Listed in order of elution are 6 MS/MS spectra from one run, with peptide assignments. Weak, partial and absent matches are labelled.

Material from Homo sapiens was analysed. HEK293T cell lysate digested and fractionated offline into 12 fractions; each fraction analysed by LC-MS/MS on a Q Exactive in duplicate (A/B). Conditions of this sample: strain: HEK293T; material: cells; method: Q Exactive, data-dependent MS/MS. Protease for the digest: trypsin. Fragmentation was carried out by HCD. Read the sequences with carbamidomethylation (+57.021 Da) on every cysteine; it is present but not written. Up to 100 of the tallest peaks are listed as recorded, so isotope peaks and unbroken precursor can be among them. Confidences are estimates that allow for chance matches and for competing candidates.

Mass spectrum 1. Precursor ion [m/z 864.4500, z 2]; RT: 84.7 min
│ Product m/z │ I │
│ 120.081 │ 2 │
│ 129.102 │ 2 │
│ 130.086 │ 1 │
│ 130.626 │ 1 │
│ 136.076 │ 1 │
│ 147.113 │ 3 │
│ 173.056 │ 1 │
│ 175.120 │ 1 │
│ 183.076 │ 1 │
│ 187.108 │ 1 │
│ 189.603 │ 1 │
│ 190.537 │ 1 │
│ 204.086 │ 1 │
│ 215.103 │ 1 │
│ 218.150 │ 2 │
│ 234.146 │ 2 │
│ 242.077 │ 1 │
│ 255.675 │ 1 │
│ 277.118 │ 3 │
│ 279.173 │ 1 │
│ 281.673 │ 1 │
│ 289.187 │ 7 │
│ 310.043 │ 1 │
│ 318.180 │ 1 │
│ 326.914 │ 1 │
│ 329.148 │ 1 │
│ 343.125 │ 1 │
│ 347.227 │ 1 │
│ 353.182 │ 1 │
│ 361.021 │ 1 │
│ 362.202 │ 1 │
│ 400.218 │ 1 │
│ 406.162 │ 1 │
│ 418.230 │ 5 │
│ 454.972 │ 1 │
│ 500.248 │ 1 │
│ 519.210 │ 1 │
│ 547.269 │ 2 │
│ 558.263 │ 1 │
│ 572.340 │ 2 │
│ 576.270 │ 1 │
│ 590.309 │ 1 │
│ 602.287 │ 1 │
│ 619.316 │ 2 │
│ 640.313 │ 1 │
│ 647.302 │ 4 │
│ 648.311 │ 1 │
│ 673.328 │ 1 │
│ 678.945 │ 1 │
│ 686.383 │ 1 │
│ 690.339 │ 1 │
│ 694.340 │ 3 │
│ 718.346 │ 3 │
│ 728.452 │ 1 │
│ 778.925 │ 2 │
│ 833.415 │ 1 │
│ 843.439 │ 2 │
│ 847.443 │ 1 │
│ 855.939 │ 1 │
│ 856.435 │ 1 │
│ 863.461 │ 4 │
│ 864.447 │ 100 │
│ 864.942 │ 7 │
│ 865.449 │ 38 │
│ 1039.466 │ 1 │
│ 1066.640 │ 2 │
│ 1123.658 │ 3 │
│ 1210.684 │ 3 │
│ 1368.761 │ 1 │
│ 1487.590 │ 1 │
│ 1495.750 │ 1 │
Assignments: 147.113 (y(1)); 234.146 (y(2)); 347.227 (y(3)); 572.340 (y(5)); 1066.640 (y(9)); 1123.658 (y(10)); 1210.684 (y(11)); 1368.761 (y(13)); 778.925 (y(15)(2+)); 129.102 (y(1)-18); 130.086 (y(1)-17); 855.939 (parent-17(2+)); 864.447 (parent(2+)); 856.435 (parent-17(2+) isotope); 864.942 (parent(2+) isotope)
Leading candidate: [Acetyl]-ESTGTSGPLQRPQLSK
How sure: 99%
Monoisotopic mass: 1726.8850 Da
Mass error: +0.3 ppm
Protein match: Non-homologous end-joining factor 1 (NHEJ1, Q9H9Q4)
Organism: Homo sapiens

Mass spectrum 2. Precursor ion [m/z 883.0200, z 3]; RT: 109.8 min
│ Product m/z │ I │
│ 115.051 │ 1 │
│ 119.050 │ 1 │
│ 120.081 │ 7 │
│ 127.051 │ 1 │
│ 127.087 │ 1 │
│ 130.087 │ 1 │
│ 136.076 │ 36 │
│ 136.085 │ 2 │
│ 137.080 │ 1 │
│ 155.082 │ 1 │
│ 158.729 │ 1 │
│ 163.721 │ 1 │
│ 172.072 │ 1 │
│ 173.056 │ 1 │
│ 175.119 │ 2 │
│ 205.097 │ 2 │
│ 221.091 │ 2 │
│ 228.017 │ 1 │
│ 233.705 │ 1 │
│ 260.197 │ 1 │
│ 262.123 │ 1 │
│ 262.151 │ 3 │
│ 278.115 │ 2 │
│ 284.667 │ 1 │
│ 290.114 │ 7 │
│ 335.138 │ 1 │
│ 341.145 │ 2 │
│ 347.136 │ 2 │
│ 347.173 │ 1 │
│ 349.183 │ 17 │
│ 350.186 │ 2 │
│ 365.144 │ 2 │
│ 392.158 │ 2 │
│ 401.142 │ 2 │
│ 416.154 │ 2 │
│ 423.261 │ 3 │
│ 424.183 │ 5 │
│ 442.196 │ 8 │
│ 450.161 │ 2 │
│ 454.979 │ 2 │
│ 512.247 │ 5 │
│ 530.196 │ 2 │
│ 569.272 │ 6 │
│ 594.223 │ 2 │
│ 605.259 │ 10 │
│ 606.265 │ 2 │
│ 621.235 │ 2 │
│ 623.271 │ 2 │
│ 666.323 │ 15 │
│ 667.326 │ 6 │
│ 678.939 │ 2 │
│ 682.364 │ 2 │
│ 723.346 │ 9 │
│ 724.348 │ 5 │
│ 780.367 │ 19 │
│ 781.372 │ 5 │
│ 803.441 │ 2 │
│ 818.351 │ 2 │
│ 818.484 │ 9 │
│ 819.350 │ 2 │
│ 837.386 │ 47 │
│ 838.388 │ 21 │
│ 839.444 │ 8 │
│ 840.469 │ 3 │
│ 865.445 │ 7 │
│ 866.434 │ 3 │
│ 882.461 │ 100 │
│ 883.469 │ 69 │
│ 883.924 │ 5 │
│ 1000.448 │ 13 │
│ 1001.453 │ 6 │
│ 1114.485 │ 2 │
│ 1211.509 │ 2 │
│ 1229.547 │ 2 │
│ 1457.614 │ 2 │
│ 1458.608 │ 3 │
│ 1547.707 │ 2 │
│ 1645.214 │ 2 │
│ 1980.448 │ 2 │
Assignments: 175.119 (y(1)); 262.151 (y(2)); 349.183 (y(3)); 512.247 (y(4)); 569.272 (y(5)); 666.323 (y(6)); 723.346 (y(7)); 780.367 (y(8)); 837.386 (y(9)); 1000.448 (y(10)); 1114.485 (y(11)); 1457.614 (y(16)); 365.144 (b(4)); 594.223 (b(7)); 1211.509 (y(13)-17); 127.051 (b(2)-18); 290.114 (b(3)-18); 347.136 (b(4)-18); 115.051 (internal GG); 127.087 (internal GP-28); 155.082 (internal GP); 172.072 (internal GN); 173.056 (internal GD); 205.097 (internal GF); 221.091 (internal YG); 278.115 (internal NY); 335.138 (internal GNY); 392.158 (internal GGNY); 120.081 (imm. F); 136.076 (imm. Y); 137.080 (imm. Y isotope); 350.186 (y(3) isotope); 667.326 (y(6) isotope); 724.348 (y(7) isotope); 781.372 (y(8) isotope); 838.388 (y(9) isotope); 1001.453 (y(10) isotope); 1458.608 (y(16) isotope)
Leading candidate: GSYGGGDGGYN[Deamidated]GFGGDGGNYGGGPGYSSR
How sure: 90%
Other candidates: GSYGGGDGGYNGFGGDGGNYGGGPGYSSR with an M+1 precursor, 5%
Monoisotopic mass: 2646.0280 Da
Mass error: +3.9 ppm
Protein match: Heterogeneous nuclear ribonucleoprotein A3 (HNRNPA3, P51991)
Organism: Homo sapiens

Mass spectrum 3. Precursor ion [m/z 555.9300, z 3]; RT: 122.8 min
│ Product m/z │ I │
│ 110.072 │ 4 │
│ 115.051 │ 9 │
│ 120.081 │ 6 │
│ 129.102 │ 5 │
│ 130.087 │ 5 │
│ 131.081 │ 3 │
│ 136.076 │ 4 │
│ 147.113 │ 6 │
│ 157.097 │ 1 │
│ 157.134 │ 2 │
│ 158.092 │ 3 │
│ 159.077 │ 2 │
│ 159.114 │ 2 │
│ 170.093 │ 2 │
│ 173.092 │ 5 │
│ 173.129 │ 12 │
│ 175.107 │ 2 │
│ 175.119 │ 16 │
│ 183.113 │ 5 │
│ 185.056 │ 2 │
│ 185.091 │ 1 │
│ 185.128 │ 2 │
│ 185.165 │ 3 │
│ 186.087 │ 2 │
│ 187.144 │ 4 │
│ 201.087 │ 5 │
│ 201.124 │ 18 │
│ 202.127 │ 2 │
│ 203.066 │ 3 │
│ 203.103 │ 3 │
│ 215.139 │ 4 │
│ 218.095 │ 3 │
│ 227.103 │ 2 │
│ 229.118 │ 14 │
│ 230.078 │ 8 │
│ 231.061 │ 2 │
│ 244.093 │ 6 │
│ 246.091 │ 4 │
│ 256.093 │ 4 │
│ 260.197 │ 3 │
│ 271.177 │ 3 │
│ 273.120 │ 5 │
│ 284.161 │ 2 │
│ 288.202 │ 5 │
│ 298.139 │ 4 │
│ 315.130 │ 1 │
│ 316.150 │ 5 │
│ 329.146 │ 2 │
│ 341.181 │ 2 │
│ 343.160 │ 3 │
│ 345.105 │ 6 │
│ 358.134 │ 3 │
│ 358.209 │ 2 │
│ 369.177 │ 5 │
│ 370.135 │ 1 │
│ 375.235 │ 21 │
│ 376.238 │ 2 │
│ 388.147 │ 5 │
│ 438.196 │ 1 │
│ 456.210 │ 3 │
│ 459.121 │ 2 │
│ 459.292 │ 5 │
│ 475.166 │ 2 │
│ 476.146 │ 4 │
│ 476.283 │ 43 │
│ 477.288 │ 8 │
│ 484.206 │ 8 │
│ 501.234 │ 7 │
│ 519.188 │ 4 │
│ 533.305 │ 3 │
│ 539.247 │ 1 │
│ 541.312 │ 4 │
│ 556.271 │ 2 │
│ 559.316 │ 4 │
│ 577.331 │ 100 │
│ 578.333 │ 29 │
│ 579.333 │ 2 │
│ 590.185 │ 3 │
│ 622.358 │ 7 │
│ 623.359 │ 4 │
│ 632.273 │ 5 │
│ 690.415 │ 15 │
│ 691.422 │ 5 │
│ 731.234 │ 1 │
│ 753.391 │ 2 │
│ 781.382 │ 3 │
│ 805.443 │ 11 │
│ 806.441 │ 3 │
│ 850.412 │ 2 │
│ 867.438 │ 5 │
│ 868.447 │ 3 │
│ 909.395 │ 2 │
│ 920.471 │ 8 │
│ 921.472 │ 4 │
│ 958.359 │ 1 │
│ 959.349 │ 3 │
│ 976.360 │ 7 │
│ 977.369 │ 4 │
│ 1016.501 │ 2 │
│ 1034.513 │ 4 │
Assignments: 175.119 (y(1)); 288.202 (y(2)); 375.235 (y(3)); 476.283 (y(4)); 577.331 (y(5)); 690.415 (y(6)); 805.443 (y(7)); 920.471 (y(8)); 1034.513 (y(9)); 229.118 (b(2)); 316.150 (b(3)); 501.234 (b(5)); 632.273 (b(6)); 976.360 (b(9)); 158.092 (y(1)-17); 271.177 (y(2)-17); 358.209 (y(3)-17); 559.316 (y(5)-18); 1016.501 (y(9)-18); 298.139 (b(3)-18); 369.177 (b(4)-18); 484.206 (b(5)-17); 958.359 (b(9)-18); 959.349 (b(9)-17); 201.124 (a(2)); 131.081 (internal SA-28); 159.077 (internal SA); 175.107 (internal TT-28); 185.056 (internal DS-18); 185.091 (internal TT-18); 186.087 (internal AN); 187.144 (internal IT-28); 203.066 (internal DS); 203.103 (internal TT); 215.139 (internal IT); 218.095 (internal NM-28); 230.078 (internal ND); 231.061 (internal DD); 246.091 (internal NM); 273.120 (internal SAN); 345.105 (internal NDD); 388.147 (internal DSAN); 476.146 (internal MNDD); 202.127 (a(2) isotope); 376.238 (y(3) isotope); 477.288 (y(4) isotope); 578.333 (y(5) isotope); 579.333 (y(5) 2nd isotope); 691.422 (y(6) isotope); 806.441 (y(7) isotope); 921.472 (y(8) isotope); 977.369 (b(9) isotope)
Leading candidate: IDSANMNDDITTSLR
How sure: 99%
Monoisotopic mass: 1664.7676 Da
Mass error: +0.4 ppm
Protein match: Exosome complex exonuclease RRP44 (DIS3, Q9Y2L1)
Organism: Homo sapiens

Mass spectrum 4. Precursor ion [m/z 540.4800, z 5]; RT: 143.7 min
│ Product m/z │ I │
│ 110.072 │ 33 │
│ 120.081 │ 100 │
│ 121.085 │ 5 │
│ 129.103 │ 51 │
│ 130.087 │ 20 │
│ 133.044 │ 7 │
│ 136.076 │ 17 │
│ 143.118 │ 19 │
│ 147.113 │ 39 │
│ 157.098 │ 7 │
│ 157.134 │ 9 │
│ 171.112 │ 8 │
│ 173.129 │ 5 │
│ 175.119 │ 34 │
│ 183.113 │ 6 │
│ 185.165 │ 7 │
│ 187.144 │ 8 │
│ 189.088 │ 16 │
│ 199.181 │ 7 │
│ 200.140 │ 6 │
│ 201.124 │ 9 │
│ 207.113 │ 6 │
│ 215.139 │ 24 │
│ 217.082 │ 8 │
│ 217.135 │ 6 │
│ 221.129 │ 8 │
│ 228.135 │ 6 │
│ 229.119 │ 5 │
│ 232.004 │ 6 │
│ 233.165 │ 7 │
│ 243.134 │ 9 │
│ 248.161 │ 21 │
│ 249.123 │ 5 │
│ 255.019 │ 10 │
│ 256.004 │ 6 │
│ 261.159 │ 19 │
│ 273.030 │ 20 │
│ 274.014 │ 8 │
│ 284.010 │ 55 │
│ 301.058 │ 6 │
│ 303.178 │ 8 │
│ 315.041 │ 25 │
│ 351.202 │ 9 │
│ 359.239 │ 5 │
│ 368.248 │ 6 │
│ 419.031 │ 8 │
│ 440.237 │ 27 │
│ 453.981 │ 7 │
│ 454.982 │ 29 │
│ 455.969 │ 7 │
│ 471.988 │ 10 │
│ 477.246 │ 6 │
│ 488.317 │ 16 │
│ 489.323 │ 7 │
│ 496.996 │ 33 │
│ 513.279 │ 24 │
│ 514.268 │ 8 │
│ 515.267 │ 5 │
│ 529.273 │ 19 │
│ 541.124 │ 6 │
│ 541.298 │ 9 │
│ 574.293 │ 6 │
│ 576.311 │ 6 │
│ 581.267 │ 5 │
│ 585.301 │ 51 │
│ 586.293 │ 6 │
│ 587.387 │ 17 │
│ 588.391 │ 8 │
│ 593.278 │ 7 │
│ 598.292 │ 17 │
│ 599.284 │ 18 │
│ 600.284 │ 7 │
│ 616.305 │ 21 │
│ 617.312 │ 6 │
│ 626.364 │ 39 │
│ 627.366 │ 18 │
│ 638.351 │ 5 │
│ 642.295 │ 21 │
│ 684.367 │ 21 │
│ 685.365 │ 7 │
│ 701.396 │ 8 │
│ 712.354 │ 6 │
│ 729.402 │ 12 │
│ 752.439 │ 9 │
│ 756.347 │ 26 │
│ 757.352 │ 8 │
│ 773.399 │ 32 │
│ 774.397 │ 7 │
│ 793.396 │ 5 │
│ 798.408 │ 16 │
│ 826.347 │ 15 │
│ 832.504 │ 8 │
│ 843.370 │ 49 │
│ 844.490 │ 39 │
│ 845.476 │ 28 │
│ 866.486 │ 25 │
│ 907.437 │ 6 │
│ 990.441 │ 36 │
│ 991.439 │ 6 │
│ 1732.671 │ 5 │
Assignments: 175.119 (y(1)); 303.178 (y(2)); 440.237 (y(3)); 642.295 (y(5)); 843.370 (y(7)); 990.441 (y(8)); 529.273 (b(4)); 616.305 (b(5)); 826.347 (y(7)-17); 598.292 (b(5)-18); 599.284 (b(5)-17); 110.072 (imm. H); 120.081 (imm. F); 121.085 (imm. F isotope); 600.284 (b(5)-17 isotope); 617.312 (b(5) isotope); 991.439 (y(8) isotope)
Leading candidate: KREDSIPLRGLSQN[Deamidated]LFSNSDHQR
How sure: 45%
Other candidates: KREDSIPLRGLSQ[Deamidated]NLFSNSDHQR, 40%; KREDSIPLRGLSQNLFSNSDHQR with an M+1 precursor, 5%
Protein match: Spindle assembly abnormal protein 6 homolog (SASS6, Q6UVJ0)
Organism: Homo sapiens

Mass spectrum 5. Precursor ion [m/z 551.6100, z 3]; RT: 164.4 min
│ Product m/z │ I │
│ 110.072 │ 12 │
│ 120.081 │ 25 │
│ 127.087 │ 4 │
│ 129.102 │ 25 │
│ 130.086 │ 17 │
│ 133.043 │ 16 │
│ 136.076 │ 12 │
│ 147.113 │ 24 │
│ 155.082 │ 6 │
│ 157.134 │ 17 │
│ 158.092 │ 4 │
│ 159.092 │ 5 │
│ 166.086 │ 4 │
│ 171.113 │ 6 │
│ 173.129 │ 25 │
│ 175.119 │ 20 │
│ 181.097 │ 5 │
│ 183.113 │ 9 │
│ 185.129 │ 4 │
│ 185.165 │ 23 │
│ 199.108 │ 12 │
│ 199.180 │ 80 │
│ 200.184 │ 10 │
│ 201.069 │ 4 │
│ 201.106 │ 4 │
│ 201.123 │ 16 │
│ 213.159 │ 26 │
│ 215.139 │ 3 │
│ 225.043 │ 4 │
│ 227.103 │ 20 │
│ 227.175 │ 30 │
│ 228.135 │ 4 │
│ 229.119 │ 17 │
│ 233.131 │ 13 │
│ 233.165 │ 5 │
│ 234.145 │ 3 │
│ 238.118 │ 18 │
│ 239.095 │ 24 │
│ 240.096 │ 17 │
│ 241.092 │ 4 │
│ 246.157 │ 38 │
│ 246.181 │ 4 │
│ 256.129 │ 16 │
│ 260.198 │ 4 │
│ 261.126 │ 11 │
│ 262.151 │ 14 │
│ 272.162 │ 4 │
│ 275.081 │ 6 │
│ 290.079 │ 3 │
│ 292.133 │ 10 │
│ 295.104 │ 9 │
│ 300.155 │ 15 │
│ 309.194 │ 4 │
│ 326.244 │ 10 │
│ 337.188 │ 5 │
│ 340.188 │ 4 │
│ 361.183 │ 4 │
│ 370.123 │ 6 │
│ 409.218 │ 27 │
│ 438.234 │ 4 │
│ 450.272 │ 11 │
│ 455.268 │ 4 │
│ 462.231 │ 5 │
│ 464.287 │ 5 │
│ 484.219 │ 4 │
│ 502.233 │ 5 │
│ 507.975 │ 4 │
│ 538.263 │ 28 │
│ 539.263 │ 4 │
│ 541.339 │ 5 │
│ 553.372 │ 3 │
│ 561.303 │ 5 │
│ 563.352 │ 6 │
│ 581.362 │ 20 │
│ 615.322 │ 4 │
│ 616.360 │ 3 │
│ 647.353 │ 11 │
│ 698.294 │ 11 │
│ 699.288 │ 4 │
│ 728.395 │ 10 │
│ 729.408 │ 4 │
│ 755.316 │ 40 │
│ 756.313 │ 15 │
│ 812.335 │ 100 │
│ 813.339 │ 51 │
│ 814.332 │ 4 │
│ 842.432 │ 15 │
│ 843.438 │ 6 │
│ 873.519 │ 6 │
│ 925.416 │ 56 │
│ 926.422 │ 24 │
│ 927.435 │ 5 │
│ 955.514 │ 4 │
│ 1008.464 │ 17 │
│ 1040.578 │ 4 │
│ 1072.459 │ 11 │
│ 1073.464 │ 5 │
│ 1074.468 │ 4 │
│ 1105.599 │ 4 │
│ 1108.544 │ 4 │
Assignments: 175.119 (y(1)); 262.151 (y(2)); 409.218 (y(3)); 538.263 (y(4)); 698.294 (y(5)); 755.316 (y(6)); 812.335 (y(7)); 925.416 (y(8)); 1072.459 (y(9)); 227.175 (b(2)); 581.362 (b(6)); 728.395 (b(7)); 955.514 (b(10)); 158.092 (y(1)-17); 261.126 (y(4)-17(2+)); 464.287 (b(5)-18); 563.352 (b(6)-18); 199.180 (a(2)); 553.372 (a(6)); 127.087 (internal GP-28); 155.082 (internal GP); 171.113 (internal LG); 173.129 (internal TV-28); 181.097 (internal PT-18); 183.113 (internal TV-18); 199.108 (internal PT); 201.123 (internal TV); 228.135 (internal LGG); 238.118 (internal GPT-18); 256.129 (internal GPT); 275.081 (internal GGC); 290.079 (internal CE); 120.081 (imm. F); 133.043 (imm. C(cam)); 200.184 (a(2) isotope); 539.263 (y(4) isotope); 756.313 (y(6) isotope); 813.339 (y(7) isotope); 926.422 (y(8) isotope); 1073.464 (y(9) isotope); 1074.468 (y(9) 2nd isotope)
Leading candidate: LLGPTVM[Oxidation]LGGCEFSR
How sure: 99%
Monoisotopic mass: 1651.8062 Da
Mass error: +1.2 ppm
Protein match: Protein KRI1 homolog (KRI1, Q8N9T8)
Organism: Homo sapiens

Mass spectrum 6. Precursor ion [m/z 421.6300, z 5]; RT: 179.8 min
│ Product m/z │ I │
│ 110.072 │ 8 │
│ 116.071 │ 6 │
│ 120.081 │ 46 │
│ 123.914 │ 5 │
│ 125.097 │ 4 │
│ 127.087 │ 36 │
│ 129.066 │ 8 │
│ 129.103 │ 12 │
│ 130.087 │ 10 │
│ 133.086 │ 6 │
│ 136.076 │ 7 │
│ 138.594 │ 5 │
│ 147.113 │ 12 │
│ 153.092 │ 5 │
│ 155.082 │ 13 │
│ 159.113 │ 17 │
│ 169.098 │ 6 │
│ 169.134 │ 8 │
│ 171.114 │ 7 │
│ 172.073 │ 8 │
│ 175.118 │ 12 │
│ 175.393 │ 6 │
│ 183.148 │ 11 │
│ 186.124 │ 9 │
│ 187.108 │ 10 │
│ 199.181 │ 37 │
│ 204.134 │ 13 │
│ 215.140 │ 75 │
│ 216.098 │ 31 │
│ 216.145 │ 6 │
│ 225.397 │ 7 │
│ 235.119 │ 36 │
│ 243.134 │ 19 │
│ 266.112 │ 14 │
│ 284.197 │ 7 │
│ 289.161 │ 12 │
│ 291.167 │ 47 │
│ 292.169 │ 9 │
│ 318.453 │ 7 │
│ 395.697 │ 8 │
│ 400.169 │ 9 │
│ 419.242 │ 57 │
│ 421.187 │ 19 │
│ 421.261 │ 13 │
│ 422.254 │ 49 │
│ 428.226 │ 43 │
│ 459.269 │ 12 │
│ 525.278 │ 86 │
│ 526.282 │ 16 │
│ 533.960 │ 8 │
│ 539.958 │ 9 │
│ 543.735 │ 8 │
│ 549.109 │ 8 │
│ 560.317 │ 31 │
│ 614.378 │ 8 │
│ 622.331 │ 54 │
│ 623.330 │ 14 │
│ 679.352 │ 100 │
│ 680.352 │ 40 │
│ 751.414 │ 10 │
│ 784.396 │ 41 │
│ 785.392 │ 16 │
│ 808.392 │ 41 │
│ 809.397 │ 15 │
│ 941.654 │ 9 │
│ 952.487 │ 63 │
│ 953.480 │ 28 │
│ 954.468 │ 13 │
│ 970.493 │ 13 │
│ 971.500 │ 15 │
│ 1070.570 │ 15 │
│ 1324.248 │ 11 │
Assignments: 147.113 (y(1)); 204.134 (y(2)); 291.167 (y(3)); 428.226 (y(4)); 525.278 (y(5)); 622.331 (y(6)); 679.352 (y(7)); 808.392 (y(8)); 784.396 (b(7)); 970.493 (b(9)); 129.103 (y(1)-18); 130.087 (y(1)-17); 186.124 (y(2)-18); 187.108 (y(2)-17); 395.697 (y(8)-18(2+)); 952.487 (b(9)-18); 127.087 (internal GP-28); 155.082 (internal GP); 215.140 (internal LE-28); 235.119 (internal PH); 243.134 (internal LE); 110.072 (imm. H); 216.145 (internal LE-28 isotope); 292.169 (y(3) isotope); 526.282 (y(5) isotope); 623.330 (y(6) isotope); 680.352 (y(7) isotope); 809.397 (y(8) isotope); 971.500 (b(9) isotope)
Leading candidate: NSDRTPLVSVLLEGPPHSGK with an M+1 precursor
How sure: 90%
Monoisotopic mass: 2102.1120 Da
Protein match: Vesicle-fusing ATPase (NSF, P46459)
Organism: Homo sapiens